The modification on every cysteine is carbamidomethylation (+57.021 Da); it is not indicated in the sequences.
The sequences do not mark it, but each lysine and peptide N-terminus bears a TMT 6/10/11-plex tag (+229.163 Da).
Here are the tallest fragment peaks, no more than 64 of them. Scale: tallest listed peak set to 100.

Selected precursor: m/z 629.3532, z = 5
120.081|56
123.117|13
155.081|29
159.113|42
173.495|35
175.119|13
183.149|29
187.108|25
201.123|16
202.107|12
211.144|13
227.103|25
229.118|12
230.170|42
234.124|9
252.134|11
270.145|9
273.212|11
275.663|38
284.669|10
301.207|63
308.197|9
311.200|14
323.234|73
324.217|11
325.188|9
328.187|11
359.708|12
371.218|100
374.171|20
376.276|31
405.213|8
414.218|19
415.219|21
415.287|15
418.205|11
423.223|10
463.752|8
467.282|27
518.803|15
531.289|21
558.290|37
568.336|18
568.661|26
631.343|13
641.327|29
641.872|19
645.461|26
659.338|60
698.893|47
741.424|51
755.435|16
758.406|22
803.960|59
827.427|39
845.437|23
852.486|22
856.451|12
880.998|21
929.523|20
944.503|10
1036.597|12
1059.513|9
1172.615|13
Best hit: APCTVSVLDIPGPPINFVFEDIRK
Confidence: confident
Also possible: nothing close
Mods: only the fixed ones
Chemical formula: C139[13C]8H234N32[15N]2O39S
Theoretical neutral mass: 3141.7302 Da
Explained intensity: 67%
Backbone bonds with an ion: 18 of 23
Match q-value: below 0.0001
Observed mass: 3141.730 Da
Order taken from the database: P2-C3, L8-D9, F19-D21, I22-R23
Ions assigned:
ion	m/z
y3 2+	323.234
b1	301.207
b4	659.338
y11 2+	803.960
imm. F	120.081
y9 2+	698.893
whole tag	230.170
internal VS-CO	159.113
b6-H2O	827.427
b3	558.290
y1	376.276
internal IP-CO	183.149
internal PG	155.081
b4-H2O	641.327
y3	645.461
y12 3+	568.661
internal VS	187.108
b6	845.437
b5	758.406
y12 2+	852.486
y13 2+	880.998
internal SVLD	415.219
y14 2+	929.523
y8 2+	641.872
y7 2+	568.336
internal TV	201.123
y10 2+	755.435
y6 2+	518.803
b9	1172.615
internal IP	211.144
a4	631.343
internal LD	229.118
y6	1036.597
internal VLD	328.187
a1	273.212
internal PGP	252.134
b7	944.503
internal PPI	308.197
internal PIN	325.188

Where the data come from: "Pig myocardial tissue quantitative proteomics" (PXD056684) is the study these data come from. The biological material was derived from Sus scrofa domesticus. Sample details: strain: Large White; material: myocardial tissue. Digestion enzyme: trypsin. Instrument and fragmentation method: Orbitrap Fusion, HCD.